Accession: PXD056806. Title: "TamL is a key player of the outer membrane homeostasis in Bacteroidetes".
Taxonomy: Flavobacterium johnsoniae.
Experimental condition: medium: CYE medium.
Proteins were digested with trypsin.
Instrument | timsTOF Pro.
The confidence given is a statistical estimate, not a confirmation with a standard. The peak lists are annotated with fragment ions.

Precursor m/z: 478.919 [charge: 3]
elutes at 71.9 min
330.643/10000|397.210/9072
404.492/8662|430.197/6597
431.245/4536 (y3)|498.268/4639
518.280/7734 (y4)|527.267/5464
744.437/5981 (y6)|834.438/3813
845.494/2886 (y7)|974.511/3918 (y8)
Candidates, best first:
1) ESPFETIISFHK (90%)
PTMs: none
Monoisotopic mass: 1433.7191 Da
Matched intensity: 34%
Bond coverage: 5 of 11
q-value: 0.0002
Observed mass: 1433.735 Da